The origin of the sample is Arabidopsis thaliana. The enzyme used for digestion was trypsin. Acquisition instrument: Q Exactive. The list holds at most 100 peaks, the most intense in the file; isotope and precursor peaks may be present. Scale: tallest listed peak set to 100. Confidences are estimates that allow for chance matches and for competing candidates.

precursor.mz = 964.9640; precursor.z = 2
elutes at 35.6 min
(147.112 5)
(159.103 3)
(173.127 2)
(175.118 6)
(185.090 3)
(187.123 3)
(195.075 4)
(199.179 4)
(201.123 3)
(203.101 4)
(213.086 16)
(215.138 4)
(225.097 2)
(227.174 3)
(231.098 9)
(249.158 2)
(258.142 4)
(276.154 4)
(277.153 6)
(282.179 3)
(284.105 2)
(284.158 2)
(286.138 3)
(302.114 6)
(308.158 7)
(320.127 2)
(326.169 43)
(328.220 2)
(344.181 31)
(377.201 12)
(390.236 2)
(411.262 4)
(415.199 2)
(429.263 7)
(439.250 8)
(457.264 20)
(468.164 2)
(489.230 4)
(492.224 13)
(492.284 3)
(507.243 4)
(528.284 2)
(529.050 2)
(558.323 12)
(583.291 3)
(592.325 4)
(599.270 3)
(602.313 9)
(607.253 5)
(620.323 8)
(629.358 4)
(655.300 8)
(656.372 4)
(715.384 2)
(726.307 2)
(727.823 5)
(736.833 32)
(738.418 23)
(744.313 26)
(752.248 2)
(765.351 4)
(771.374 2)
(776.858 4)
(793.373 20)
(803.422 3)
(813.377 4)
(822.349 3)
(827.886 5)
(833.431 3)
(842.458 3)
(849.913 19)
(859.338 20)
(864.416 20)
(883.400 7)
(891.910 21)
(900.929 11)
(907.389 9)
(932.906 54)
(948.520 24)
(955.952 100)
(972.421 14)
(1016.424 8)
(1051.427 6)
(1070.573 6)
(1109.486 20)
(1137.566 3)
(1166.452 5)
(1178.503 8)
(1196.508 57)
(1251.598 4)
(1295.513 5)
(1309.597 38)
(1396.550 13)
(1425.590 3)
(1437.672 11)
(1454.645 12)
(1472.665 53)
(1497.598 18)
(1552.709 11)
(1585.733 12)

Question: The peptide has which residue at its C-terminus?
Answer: Residue: lysine (K).

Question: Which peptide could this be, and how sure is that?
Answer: ETLIYLSHLDHDDTEK
Assignment confidence: very strong

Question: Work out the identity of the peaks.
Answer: y1 147.112, y2 276.154, y3 377.201, y4 492.224, y5 607.253, y6 744.313, y7 859.338, y8 972.421, y9 1109.486, y10 1196.508, y11 1309.597, y11++ 655.300, y12 1472.665, y12++ 736.833, y13 1585.733, y13++ 793.373, y14++ 849.913, b2 231.098, b3 344.181, b4 457.264, b5 620.323, b9 1070.573, b12 1437.672, b13 1552.709, b13++ 776.858, b15++ 891.910, y2-H2O 258.142, y6-H2O 726.307, y10-H2O 1178.503, y12-H2O 1454.645, y12-H2O++ 727.823, b2-H2O 213.086, b3-H2O 326.169, b4-H2O 439.250, b5-H2O 602.313, a2 203.101, precursor-H2O++ 955.952, internal LS-CO 173.127, internal LI-CO 199.179, internal LS 201.123, internal TL 215.138, internal SH 225.097, internal LI 227.174, internal IY-CO 249.158, internal IY 277.153, internal TLI 328.220, internal LIY 390.236